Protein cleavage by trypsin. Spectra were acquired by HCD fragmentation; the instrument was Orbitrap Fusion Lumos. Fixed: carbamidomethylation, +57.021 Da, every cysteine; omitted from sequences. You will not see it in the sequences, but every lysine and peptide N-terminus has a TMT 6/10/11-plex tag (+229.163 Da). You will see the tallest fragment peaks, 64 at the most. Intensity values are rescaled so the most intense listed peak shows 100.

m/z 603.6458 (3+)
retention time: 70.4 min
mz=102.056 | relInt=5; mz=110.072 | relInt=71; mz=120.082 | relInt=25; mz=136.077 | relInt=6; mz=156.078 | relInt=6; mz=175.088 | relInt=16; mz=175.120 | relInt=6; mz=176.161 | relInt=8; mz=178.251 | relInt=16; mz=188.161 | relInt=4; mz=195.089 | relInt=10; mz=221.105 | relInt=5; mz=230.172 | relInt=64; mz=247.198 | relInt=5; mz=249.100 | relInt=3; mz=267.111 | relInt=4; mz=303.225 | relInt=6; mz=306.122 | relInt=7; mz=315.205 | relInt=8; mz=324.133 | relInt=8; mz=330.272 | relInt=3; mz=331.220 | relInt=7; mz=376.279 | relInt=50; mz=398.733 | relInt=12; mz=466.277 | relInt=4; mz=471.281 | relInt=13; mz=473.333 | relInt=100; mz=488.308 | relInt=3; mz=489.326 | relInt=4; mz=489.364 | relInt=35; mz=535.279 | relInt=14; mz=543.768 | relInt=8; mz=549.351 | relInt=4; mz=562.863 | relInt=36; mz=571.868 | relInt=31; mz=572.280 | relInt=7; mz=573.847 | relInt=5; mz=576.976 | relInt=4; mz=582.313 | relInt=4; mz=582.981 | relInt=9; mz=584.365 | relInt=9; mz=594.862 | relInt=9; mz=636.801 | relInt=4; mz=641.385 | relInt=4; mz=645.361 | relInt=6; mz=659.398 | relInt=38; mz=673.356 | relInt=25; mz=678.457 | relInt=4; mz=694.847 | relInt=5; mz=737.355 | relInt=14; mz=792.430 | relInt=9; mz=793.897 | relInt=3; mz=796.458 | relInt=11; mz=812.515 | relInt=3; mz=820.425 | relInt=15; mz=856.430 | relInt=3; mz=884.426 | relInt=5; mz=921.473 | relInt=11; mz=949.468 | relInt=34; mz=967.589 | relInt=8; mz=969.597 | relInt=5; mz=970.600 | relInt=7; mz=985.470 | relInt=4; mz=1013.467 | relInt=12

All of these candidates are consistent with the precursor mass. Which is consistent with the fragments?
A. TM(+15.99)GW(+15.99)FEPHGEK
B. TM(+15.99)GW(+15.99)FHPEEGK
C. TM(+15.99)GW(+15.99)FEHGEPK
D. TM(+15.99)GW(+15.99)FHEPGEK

Answer C: TM(+15.99)GW(+15.99)FEHGEPK. The b and y ions that match come to 8 for A, 5 for B, 10 for C and 6 for D.

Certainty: 90%
Interpreted peaks: 376.279 [y1 +K]; 473.333 [y2 +P]; 659.398 [y4 +GE]; 796.458 [y5 +H]; 398.733 [y5(2+)]; 331.220 [b1 +T]; 535.279 [b3 +M(+15.99)G]; 737.355 [b4 +W(+15.99)]; 884.426 [b5 +F]; 1013.467 [b6 +E]; 584.365 [y3-H2O]; 641.385 [y4-H2O]; 471.281 [b3-CH4SO]; 673.356 [b4-CH4SO]; 820.425 [b5-CH4SO]; 949.468 [b6-CH4SO]; 303.225 [a1]; 856.430 [a5]; 985.470 [a6]; 582.313 [parent-CH4SO(3+)]; 195.089 [int(HG)]; 249.100 [int(EH-H2O)]; 267.111 [int(EH)]; 306.122 [int(EHG-H2O)]; 324.133 [int(EHG)]; 102.056 [imm(E)]; 110.072 [imm(H)]; 120.082 [imm(F)]; 230.172 [intact tag]